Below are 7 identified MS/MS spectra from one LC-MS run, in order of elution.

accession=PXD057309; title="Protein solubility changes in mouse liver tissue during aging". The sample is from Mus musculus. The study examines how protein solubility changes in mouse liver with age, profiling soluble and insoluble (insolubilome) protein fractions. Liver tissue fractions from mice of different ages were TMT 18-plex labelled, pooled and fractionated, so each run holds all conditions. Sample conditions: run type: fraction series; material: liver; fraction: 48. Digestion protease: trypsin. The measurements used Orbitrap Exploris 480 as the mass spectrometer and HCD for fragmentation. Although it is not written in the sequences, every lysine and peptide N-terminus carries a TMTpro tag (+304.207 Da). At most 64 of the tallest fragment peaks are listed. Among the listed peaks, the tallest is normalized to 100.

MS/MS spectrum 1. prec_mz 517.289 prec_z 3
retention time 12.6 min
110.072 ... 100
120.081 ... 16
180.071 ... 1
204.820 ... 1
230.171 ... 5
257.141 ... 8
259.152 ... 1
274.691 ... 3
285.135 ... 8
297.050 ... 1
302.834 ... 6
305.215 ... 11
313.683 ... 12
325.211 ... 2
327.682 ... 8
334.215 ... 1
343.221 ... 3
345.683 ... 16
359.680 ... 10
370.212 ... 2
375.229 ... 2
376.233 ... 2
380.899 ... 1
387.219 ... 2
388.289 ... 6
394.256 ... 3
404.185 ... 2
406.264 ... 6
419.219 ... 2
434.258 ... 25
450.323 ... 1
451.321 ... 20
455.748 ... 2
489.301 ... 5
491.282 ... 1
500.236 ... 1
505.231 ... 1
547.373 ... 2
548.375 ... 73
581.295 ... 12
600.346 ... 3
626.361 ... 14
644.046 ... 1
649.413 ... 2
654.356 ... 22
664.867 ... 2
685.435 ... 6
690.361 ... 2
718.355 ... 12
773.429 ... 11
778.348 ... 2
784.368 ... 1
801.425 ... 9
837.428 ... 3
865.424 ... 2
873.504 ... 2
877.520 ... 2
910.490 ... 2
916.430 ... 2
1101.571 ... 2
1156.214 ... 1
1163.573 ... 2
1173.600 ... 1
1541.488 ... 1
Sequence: EM[Oxidation]HFHPK
Estimated confidence: 0.99
Assigned peaks:
451.321,y1
548.375,y2
274.691,y2++
685.435,y3
343.221,y3++
434.258,b1
581.295,b2
718.355,b3
359.680,b3++
865.424,b4
654.356,b3-CH4SO
801.425,b4-CH4SO
406.264,a1
690.361,a3
837.428,a4
257.141,internal-HF-CO
285.135,internal-HF
110.072,H immonium
120.081,F immonium
305.215,tag ion

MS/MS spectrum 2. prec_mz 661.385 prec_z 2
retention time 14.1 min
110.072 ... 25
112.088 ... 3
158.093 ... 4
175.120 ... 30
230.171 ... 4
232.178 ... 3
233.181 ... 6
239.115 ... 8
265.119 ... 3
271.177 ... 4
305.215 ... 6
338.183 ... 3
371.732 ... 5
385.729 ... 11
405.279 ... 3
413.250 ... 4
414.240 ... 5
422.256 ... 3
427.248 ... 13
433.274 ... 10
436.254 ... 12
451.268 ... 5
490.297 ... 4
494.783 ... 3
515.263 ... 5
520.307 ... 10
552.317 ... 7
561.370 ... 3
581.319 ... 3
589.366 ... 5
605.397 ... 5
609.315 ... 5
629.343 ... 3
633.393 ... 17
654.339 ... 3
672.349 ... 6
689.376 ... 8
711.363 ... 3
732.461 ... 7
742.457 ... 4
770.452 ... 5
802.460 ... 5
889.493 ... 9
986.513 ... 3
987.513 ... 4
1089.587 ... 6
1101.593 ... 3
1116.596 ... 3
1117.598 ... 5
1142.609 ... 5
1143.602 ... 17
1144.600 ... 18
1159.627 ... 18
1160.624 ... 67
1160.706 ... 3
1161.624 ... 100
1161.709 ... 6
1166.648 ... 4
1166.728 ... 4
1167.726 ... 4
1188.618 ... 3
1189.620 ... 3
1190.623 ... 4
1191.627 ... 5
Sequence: QSLHTYLR
Estimated confidence: 0.99
Assigned peaks:
175.120,y1
451.268,y3
552.317,y4
689.376,y5
802.460,y6
889.493,y7
433.274,b1
520.307,b2
633.393,b3
770.452,b4
385.729,b4++
436.254,b5++
158.093,y1-NH3
271.177,y2-NH3
672.349,y5-NH3
427.248,b5-H2O++
405.279,a1
605.397,a3
742.457,a4
338.183,internal-SLH
515.263,internal-LHTY
110.072,H immonium
112.088,R-NH3 immonium
305.215,tag ion

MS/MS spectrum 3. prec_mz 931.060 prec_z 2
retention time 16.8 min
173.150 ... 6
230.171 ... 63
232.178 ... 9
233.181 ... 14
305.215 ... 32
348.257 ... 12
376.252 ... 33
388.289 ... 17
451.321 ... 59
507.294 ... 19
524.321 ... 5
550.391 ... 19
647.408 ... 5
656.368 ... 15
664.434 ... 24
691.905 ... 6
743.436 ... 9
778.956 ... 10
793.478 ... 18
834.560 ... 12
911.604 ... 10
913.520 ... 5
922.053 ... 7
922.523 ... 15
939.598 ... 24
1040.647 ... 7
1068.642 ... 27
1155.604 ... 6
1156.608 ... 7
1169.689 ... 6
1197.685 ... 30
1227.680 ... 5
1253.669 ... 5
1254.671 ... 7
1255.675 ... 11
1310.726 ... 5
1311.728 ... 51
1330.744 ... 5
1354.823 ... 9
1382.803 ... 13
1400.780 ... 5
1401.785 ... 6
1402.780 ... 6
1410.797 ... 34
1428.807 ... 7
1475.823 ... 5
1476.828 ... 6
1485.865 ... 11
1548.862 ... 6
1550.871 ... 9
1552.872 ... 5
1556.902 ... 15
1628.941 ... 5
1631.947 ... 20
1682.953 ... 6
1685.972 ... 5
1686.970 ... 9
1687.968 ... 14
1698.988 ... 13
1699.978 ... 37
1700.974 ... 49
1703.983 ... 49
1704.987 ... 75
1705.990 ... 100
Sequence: AMKEENVK
Estimated confidence: 0.99
Assigned peaks:
451.321,y1
550.391,y2
664.434,y3
793.478,y4
922.523,y5
1354.823,y6
1485.865,y7
743.436,y7++
376.252,b1
507.294,b2
939.598,b3
1068.642,b4
1197.685,b5
1311.728,b6
656.368,b6++
1410.797,b7
647.408,y3-NH3
348.257,a1
911.604,a3
1040.647,a4
1169.689,a5
1382.803,a7
922.053,precursor-H2O++
305.215,tag ion

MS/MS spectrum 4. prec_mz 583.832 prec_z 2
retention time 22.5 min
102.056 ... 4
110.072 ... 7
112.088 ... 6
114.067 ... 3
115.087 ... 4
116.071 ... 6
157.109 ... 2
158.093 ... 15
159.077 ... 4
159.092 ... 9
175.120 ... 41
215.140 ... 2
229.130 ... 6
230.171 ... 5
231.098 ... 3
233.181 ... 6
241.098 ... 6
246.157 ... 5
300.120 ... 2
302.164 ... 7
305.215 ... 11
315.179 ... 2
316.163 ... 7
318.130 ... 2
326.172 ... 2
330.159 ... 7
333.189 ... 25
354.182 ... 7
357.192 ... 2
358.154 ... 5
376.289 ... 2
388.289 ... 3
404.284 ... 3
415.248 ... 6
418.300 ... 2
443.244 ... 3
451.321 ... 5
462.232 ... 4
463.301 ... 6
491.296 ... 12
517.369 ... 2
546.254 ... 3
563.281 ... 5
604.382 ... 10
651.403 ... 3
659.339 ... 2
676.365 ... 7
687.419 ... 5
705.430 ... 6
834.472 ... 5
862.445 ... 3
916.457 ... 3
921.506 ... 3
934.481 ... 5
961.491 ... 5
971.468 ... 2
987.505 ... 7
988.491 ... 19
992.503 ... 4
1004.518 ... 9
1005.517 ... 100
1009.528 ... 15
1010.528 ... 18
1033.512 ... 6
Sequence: WLTESAR
Estimated confidence: 0.98
Assigned peaks:
175.120,y1
246.157,y2
333.189,y3
462.232,y4
563.281,y5
676.365,y6
491.296,b1
604.382,b2
705.430,b3
834.472,b4
921.506,b5
157.109,y1-H2O
158.093,y1-NH3
229.130,y2-NH3
315.179,y3-H2O
316.163,y3-NH3
546.254,y5-NH3
659.339,y6-NH3
687.419,b3-H2O
463.301,a1
300.120,internal-TES-H2O
318.130,internal-TES
102.056,E immonium
112.088,R-NH3 immonium
159.092,W immonium
305.215,tag ion

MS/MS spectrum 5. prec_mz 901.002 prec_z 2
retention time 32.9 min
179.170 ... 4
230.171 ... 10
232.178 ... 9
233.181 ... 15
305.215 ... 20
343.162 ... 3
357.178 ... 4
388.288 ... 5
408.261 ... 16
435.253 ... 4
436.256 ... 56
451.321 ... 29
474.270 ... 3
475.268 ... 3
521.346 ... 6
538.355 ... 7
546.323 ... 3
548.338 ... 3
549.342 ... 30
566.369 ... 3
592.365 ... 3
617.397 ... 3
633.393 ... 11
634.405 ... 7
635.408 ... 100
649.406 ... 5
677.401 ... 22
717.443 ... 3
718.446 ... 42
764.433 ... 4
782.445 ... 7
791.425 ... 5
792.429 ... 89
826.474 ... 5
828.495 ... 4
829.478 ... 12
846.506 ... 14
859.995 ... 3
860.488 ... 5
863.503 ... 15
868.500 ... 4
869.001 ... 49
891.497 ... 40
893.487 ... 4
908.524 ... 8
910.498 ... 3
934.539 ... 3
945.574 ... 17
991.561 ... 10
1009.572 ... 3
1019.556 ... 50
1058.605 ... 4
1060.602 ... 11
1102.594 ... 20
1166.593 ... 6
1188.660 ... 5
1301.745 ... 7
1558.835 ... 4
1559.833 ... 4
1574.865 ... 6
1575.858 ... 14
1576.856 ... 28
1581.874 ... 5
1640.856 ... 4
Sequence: MLQDVQM[Oxidation]PSK
Estimated confidence: 0.99
Assigned peaks:
451.321,y1
538.355,y2
635.408,y3
782.445,y4
910.498,y5
1009.572,y6
436.256,b1
549.342,b2
677.401,b3
792.429,b4
891.497,b5
1019.556,b6
1166.593,b7
617.397,y3-H2O
718.446,y4-CH4SO
764.433,y4-H2O
846.506,y5-CH4SO
945.574,y6-CH4SO
991.561,y6-H2O
1060.602,y7-CH4SO
1188.660,y8-CH4SO
1301.745,y9-CH4SO
1102.594,b7-CH4SO
408.261,a1
521.346,a2
649.406,a3
863.503,a5
869.001,precursor-CH4SO++
343.162,internal-QDV
357.178,internal-LQD
305.215,tag ion

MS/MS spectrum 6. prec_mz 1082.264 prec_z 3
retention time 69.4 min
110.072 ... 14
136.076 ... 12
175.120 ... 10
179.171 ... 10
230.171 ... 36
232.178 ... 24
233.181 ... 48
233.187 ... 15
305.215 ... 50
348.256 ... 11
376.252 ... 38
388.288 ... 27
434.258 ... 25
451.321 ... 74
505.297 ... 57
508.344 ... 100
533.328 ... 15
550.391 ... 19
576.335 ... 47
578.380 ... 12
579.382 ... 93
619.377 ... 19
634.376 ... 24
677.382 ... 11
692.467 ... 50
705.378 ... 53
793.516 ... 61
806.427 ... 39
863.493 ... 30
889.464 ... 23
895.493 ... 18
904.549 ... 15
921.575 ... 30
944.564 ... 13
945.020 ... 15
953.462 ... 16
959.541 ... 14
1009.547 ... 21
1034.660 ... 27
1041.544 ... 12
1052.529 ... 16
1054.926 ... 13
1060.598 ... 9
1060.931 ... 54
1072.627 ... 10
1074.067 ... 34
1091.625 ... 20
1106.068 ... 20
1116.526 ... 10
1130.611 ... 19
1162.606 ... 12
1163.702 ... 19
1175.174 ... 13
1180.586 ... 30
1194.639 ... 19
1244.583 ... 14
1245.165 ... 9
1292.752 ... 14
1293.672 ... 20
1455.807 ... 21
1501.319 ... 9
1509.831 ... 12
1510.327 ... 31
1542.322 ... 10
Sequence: AEAETM[Oxidation]YQIKYEELQTLAGK
Estimated confidence: 0.99
Assigned peaks:
451.321,y1
508.344,y2
579.382,y3
692.467,y4
793.516,y5
921.575,y6
1034.660,y7
1163.702,y8
1292.752,y9
1455.807,y10
944.564,y11++
376.252,b1
505.297,b2
576.335,b3
705.378,b4
806.427,b5
953.462,b6
1116.526,b7
1244.583,b8
895.493,b10++
1041.544,b12++
1106.068,b13++
1162.606,b14++
904.549,y6-NH3
889.464,b6-CH4SO
1052.529,b7-CH4SO
1180.586,b8-CH4SO
1293.672,b9-CH4SO
348.256,a1
677.382,a4
1060.931,precursor-CH4SO+++
136.076,Y immonium
305.215,tag ion

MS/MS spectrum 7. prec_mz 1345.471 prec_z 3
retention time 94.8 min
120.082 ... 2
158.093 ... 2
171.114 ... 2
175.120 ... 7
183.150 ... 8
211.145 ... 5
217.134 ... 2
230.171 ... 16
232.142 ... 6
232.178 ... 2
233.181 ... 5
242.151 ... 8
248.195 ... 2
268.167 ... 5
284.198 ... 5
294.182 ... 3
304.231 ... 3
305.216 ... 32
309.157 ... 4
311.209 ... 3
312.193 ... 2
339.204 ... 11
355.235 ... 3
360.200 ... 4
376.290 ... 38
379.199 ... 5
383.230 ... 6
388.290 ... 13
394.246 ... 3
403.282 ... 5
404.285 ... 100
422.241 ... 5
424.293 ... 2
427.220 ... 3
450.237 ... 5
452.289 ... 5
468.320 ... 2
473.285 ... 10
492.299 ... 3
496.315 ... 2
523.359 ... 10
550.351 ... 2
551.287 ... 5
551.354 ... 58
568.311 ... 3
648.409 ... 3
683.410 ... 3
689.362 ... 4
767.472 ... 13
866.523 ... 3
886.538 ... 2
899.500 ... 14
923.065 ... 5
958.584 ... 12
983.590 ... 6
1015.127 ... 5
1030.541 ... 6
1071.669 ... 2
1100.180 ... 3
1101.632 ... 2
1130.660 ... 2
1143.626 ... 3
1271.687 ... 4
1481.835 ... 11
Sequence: VFPPNLEKPTLAIIGLIQPLGAIMPISELQGR
Estimated confidence: 0.99
Assigned peaks:
175.120,y1
232.142,y2
360.200,y3
473.285,y4
689.362,y6
899.500,y8
1030.541,y9
1143.626,y10
1271.687,y12
1481.835,y14
404.285,b1
551.354,b2
648.409,b3
1101.632,b7
767.472,b8++
866.523,b10++
923.065,b11++
958.584,b12++
1015.127,b13++
1071.669,b14++
1100.180,b15++
158.093,y1-NH3
376.290,a1
523.359,a2
171.114,internal-IG
183.150,internal-PL-CO
211.145,internal-PL
242.151,internal-IQ
268.167,internal-PLG
284.198,internal-IIG
294.182,internal-PTL-H2O
309.157,internal-PPN
312.193,internal-PTL
339.204,internal-IQP
355.235,internal-LIQ
383.230,internal-PTLA
422.241,internal-PPNL
427.220,internal-PISE
452.289,internal-LIQP
496.315,internal-PTLAI
551.287,internal-PPNLE
886.538,internal-PNLEK
983.590,internal-PPNLEK
120.082,F immonium
305.216,tag ion